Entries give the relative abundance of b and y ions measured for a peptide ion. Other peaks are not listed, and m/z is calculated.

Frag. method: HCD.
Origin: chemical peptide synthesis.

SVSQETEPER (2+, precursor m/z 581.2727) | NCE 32
175.119 12 y1
187.108 65 b2
274.140 10 b3
304.162 2 y2
316.156 1 y5++
380.677 1 y6++
401.214 71 y3
444.707 4 y7++
488.223 7 y8++
530.257 23 y4
531.241 7 b5
537.757 1 y9++
631.305 69 y5
760.347 85 y6
888.406 20 y7
975.438 100 y8
1074.506 1 y9

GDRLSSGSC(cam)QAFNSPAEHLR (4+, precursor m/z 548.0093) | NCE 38
173.056 6 b2
175.119 66 y1
288.203 20 y2
329.157 8 b3
361.701 46 y6++
380.683 7 b8++
405.217 13 y7++
425.262 25 y3
529.273 22 b5
554.305 32 y4
571.291 9 y10++
616.305 10 b6
625.342 39 y5
635.320 27 y11++
673.326 31 b7
722.394 100 y6
760.358 37 b8
809.426 28 y7
923.469 25 y8

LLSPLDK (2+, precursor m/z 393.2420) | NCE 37
147.113 67 y1
227.175 25 b2
236.642 19 y4++
262.140 100 y2
375.224 50 y3
472.277 87 y4
559.309 77 y5
672.393 15 y6

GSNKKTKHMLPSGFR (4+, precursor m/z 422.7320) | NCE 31
145.061 3 b2
175.119 12 y1
259.104 1 b3
282.150 46 y5++
322.187 7 y2
338.183 4 b9+++
338.692 1 y6++
372.722 1 b7++
375.878 10 b10+++
379.209 25 y3
387.199 1 b4
408.229 4 b11+++
437.240 1 b12+++
441.251 11 b8++
466.241 62 y4
472.742 1 y8++
506.771 28 b9++
515.289 4 y13+++
515.294 4 b5
536.790 1 y9++
563.294 100 y5
616.341 1 b6
676.378 1 y6
744.436 1 b7
881.495 1 b8

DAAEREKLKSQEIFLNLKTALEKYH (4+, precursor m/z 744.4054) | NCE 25
156.077 100 y1
187.071 5 b2
319.140 27 y2
431.227 21 y7++
447.235 12 y3
495.274 17 y8++
521.288 51 b9++
551.816 7 y9++
564.804 10 b10++
576.278 16 y4
688.049 18 y17+++
689.362 24 y5
693.355 24 b12++
739.074 47 b19+++
749.897 31 b13++
760.399 26 y6
762.753 26 b20+++
800.448 21 b21+++
823.431 16 b14++
843.462 20 b22+++
859.977 13 y14++
861.446 73 y7
886.160 40 b23+++
913.474 13 b8
936.994 45 b16++
940.515 96 b24+++
967.523 38 y16++
993.536 45 b17++
1057.584 16 b18++